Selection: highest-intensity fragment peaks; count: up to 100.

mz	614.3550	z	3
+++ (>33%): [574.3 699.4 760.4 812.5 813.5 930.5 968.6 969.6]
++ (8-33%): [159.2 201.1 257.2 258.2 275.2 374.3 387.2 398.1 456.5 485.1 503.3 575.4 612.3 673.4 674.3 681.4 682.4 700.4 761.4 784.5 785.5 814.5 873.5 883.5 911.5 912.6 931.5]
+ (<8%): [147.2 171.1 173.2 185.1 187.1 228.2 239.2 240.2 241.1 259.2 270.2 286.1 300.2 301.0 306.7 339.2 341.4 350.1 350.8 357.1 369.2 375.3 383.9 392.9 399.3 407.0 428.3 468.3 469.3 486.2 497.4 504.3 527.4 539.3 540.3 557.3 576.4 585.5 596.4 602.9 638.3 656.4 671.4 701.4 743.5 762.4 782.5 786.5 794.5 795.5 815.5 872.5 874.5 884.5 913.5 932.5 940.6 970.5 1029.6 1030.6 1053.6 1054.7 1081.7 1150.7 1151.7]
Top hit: RLQVDSLVGLSVAEVQK
Posterior probability: 99%
Also possible: n/a
Mass error: +0.7 ppm; Share of listed intensity explained: 73%; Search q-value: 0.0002; From protein: Mesothelin (Msln, Q61468); Taxon: Mus musculus; Stretches of unproven order: R1-L2
Assigned peaks: 147.2 (y1+) | 257.2 (y2-H2O+) | 258.2 (y2-NH3+) | 270.2 (b2+) | 275.2 (y2+) | 374.3 (y3+) | 375.3 (y3+ isotope) | 398.1 (b3+) | 456.5 (b8++) | 485.1 (b9++ or y4-H2O+) | 497.4 (b4+) | 503.3 (y4+) | 504.3 (y4+ isotope) | 557.3 (y5-NH3+) | 574.3 (y5+) | 575.4 (y5+ isotope) | 612.3 (b5+) | 673.4 (y6+) | 674.3 (y6+ isotope) | 681.4 (b6-H2O+) | 682.4 (b6-H2O+ isotope) | 699.4 (b6+) | 700.4 (b6+ isotope) | 760.4 (y7+) | 761.4 (y7+ isotope) | 794.5 (b7-H2O+) | 812.5 (b7+) | 813.5 (b7+ isotope) | 873.5 (y8+) | 874.5 (y8+ isotope) | 911.5 (b8+) | 912.6 (b8+ isotope) | 930.5 (y9+) | 931.5 (y9+ isotope) | 968.6 (b9+) | 969.6 (b9+ isotope) | 1029.6 (y10+) | 1030.6 (y10+ isotope) | 1081.7 (b10+) | 1150.7 (b11-H2O+)

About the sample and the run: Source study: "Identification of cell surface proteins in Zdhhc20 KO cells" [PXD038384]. Taxon: Mus musculus. For digestion, trypsin was used. The mass spectrometer used was Orbitrap Fusion Lumos, with HCD as the fragmentation method. Expect fragment mass errors of up to 0.5 m/z.